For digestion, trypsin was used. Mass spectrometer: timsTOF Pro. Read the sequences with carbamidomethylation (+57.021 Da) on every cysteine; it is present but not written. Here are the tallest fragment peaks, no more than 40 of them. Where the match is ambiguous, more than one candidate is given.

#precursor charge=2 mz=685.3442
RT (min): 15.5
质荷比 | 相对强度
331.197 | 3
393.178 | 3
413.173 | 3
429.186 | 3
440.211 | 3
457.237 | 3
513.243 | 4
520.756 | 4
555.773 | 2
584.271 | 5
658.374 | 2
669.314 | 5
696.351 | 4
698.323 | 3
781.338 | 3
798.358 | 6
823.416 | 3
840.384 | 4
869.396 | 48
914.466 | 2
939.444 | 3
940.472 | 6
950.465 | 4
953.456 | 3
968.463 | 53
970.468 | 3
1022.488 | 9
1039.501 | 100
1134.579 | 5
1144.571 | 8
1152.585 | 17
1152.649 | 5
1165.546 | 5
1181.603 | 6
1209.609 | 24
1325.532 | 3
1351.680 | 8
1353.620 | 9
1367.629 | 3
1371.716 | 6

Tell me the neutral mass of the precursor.
1368.674 Da. Working: subtract the proton mass 1.00728 from the m/z, then multiply by 2.

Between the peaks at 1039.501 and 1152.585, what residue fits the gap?
Spacing 113.084 -> leucine or isoleucine (L/I), residue mass 113.084.

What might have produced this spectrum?
KDVNPDEAVAIGAA (confidence 99%)

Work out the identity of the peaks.
331.197 y4; 440.211 b4-NH3; 457.237 b4; 669.314 b6; 781.338 b7-NH3; 798.358 b7; 869.396 b8; 940.472 a9; 968.463 b9; 1039.501 b10; 1134.579 b11-H2O; 1152.585 b11; 1181.603 a12; 1209.609 b12

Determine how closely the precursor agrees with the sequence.
The expected m/z is 685.3515, making the error -10.7 ppm.

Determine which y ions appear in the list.
y4.

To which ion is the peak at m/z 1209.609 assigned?
The signal at m/z 1209.609 corresponds to b12, namely the first 12 residues (KDVNPDEAVAIG), charge 1+.

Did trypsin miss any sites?
1 missed: after K1.